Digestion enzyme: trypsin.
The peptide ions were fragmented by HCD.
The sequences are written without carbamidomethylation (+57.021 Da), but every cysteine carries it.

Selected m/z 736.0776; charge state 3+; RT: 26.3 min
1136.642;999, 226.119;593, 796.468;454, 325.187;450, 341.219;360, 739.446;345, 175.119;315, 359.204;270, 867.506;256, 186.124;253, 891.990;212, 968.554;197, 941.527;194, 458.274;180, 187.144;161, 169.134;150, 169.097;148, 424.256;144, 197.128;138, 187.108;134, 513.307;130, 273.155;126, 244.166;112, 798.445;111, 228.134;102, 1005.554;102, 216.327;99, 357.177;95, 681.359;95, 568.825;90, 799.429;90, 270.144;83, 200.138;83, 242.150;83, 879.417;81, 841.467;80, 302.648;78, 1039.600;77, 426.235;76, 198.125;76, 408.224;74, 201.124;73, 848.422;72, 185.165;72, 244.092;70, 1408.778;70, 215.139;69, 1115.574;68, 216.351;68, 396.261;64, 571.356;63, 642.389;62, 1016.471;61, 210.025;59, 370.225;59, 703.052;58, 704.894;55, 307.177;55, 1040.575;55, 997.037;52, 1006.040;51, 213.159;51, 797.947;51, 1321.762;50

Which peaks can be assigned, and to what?
175.119 = y_1 +R, 359.204 = y_3 +PS, 458.274 = y_4 +V, 571.356 = y_5 +I, 642.389 = y_6 +A, 739.446 = y_7 +P, 370.225 = y_7²⁺, 796.468 = y_8 +G, 867.506 = y_9 +A, 968.554 = y_10 +T, 1039.600 = y_11 +A, 1136.642 = y_12 +P, 568.825 = y_12²⁺, 1321.762 = y_14 +GK, 1408.778 = y_15 +S, 704.894 = y_15²⁺, 797.947 = y_17²⁺ +SV, 841.467 = y_18²⁺ +S, 891.990 = y_19²⁺ +T, 941.527 = y_20²⁺ +V, 1005.554 = y_21²⁺ +Q, 703.052 = y_22³⁺ +P, 197.128 = b_2 +VP, 325.187 = b_3 +Q, 424.256 = b_4 +V, 997.037 = y_21-NH3²⁺, 307.177 = b_3-H2O, 681.359 = b_7-H2O, 169.134 = a_2, 396.261 = a_4, 169.097 = PA internal, 185.165 = IV-CO internal, 186.124 = GK internal, 187.108 = SV internal, 198.125 = PQ-CO internal, 200.138 = QV-CO internal, 201.124 = VT internal, 213.159 = IV internal, 226.119 = PQ internal, 228.134 = QV internal, 270.144 = PAT internal, 273.155 = SGK internal, 426.235 = PQVT internal

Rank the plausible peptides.
- VPQVTSSVSGKPATAGPAIVPSR (prob. 99%)